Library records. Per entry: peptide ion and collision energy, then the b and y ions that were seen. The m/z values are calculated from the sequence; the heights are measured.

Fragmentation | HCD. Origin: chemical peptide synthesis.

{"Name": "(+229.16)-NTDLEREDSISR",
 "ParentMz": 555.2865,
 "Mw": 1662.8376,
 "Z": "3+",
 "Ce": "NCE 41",
 "mzs": [175.119, 262.151, 344.213, 375.235, 431.723, 445.261, 462.267, 479.761, 496.244, 544.283, 552.786, 560.288, 577.294, 601.796, 610.299, 645.312, 660.823, 673.372, 701.854, 706.337, 745.370, 802.414, 1087.558, 1202.585, 1289.617],
 "intensities": [40, 9, 10, 5, 16, 14, 52, 7, 3, 6, 61, 100, 18, 55, 3, 25, 4, 20, 4, 19, 8, 12, 3, 2, 1],
 "ann": ["y1+", "y2+", "b1+", "y3+", "y7++", "b2+", "y4+", "b6++", "y8++", "b7++", "y9++", "b3+", "y5+", "b8++", "y10++", "b9++", "y11++", "b4+", "b10++", "y6+", "b11++", "b5+", "b7+", "b8+", "b9+"]}

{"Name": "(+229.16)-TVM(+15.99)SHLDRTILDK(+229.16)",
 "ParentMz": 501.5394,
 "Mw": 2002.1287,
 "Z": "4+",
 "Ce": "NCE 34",
 "mzs": [331.218, 376.276, 395.880, 401.210, 429.562, 430.286, 447.268, 467.257, 476.279, 487.813, 491.303, 504.952, 543.294, 545.327, 558.313, 577.322, 601.869, 604.387, 643.840, 664.354, 670.398, 700.382, 713.914],
 "intensities": [6, 36, 3, 6, 9, 24, 24, 6, 6, 15, 42, 6, 9, 39, 3, 9, 100, 21, 3, 9, 18, 6, 15],
 "ann": ["b1+", "y1+", "b8+++", "b5++", "b9+++", "b2+", "y9+++", "b10+++", "y10+++", "y6++", "y2+", "b11+++", "b12+++", "y7++", "y12+++", "b3+", "y8++", "y3+", "b9++", "b4+", "y9++", "b10++", "y10++"]}

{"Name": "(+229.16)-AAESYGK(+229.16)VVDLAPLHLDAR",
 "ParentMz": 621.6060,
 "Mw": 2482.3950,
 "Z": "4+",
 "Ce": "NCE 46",
 "mzs": [175.119, 246.156, 301.207, 306.167, 361.183, 362.709, 372.244, 411.235, 474.267, 501.287, 503.296, 578.347, 583.335, 588.319, 611.326, 632.869, 682.403, 724.410, 739.916, 751.382, 796.458, 808.404, 821.463, 892.500, 1005.584],
 "intensities": [39, 100, 24, 14, 14, 1, 23, 2, 23, 42, 1, 6, 53, 40, 22, 15, 6, 10, 48, 7, 3, 7, 14, 4, 2],
 "ann": ["y1+", "y2+", "b1+", "y5++", "y3+", "y6++", "b2+", "y7++", "y4+", "b3+", "y9++", "y14+++", "b7++", "b4+", "y5+", "b8++", "b9++", "y6+", "b10++", "b5+", "b11++", "b6+", "y7+", "y8+", "y9+"]}

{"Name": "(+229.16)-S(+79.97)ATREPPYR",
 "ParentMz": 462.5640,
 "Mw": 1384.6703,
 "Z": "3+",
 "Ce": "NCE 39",
 "mzs": [175.119, 266.648, 338.182, 363.181, 397.169, 409.219, 427.702, 435.235, 459.743, 476.229, 495.262, 532.288, 661.330],
 "intensities": [60, 19, 6, 6, 5, 8, 11, 36, 5, 6, 6, 100, 13],
 "ann": ["y1+", "y4++", "y2+", "b4++", "b1+", "y6++", "b5++", "y3+", "y7++", "b6++", "y8++", "y4+", "y5+"]}